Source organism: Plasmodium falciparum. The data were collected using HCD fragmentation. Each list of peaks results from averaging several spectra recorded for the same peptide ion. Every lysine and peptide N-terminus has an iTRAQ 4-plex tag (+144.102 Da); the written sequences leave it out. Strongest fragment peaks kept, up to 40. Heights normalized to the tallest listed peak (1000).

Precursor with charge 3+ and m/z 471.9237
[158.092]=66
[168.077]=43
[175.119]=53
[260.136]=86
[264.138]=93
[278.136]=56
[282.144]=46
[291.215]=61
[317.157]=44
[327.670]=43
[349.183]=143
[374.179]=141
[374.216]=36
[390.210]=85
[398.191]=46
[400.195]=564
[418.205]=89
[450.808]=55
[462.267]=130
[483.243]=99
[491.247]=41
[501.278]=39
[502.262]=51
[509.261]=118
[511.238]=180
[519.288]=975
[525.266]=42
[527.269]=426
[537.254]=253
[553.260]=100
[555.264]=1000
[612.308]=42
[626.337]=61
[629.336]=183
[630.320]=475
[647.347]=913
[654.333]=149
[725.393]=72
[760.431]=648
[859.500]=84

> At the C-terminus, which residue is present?
Arginine, written R.

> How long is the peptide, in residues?
12 amino acid residues.

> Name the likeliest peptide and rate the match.
DGTHVLQGLSSR - 0.99

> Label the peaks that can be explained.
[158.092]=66 y1-NH3
[168.077]=43 ?
[175.119]=53 y1
[260.136]=86 b1
[264.138]=93 ?
[278.136]=56 b4²⁺
[282.144]=46 ?
[291.215]=61 ?
[317.157]=44 b2
[327.670]=43 b5²⁺
[349.183]=143 y3
[374.179]=141 ?
[374.216]=36 ?
[390.210]=85 a3
[398.191]=46 ?
[400.195]=564 b3-H2O
[418.205]=89 b3
[450.808]=55 ?
[462.267]=130 y4
[483.243]=99 ?
[491.247]=41 ?
[501.278]=39 y5-H2O
[502.262]=51 y5-NH3
[509.261]=118 ?
[511.238]=180 ?
[519.288]=975 y5
[525.266]=42 ?
[527.269]=426 a4
[537.254]=253 b4-H2O
[553.260]=100 ?
[555.264]=1000 b4
[612.308]=42 ?
[626.337]=61 a5
[629.336]=183 y6-H2O
[630.320]=475 y6-NH3
[647.347]=913 y6
[654.333]=149 b5
[725.393]=72 ?
[760.431]=648 y7
[859.500]=84 y8

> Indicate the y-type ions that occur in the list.
y1, y3, y4, y5, y6, y7 and y8.